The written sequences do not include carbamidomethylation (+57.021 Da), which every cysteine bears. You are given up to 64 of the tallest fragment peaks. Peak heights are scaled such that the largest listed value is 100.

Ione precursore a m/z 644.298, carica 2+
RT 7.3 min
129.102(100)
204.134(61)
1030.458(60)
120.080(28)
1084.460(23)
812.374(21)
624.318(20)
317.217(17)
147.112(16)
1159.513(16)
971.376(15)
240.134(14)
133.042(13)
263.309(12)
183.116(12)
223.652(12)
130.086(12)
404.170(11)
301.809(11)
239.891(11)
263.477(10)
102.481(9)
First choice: KESMGMCFIGK
Estimated probability: 99%
Modified residues: only the fixed ones; Elemental formula: C54H90N14O16S3; Calculated mass: 1286.5821 Da; Intensity explained: 82%; Bond coverage: 7 of 10
Peak labels:
129.102(100) [y1-H2O]
204.134(61) [y2]
1030.458(60) [y9]
120.080(28) [immonium F]
1084.460(23) [b9]
812.374(21) [y7]
624.318(20) [y5]
317.217(17) [y3]
147.112(16) [y1]
1159.513(16) [y10]
971.376(15) [b8]
240.134(14) [b2-H2O]
133.042(13) [immonium C(cam)]
263.309(12) [?]
183.116(12) [?]
223.652(12) [?]
130.086(12) [y1-NH3]
404.170(11) [?]
301.809(11) [?]
239.891(11) [?]
263.477(10) [?]
102.481(9) [?]

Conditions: Experimental condition: material: cells. Proteins were proteolysed with trypsin. Instrument | Orbitrap Fusion Lumos.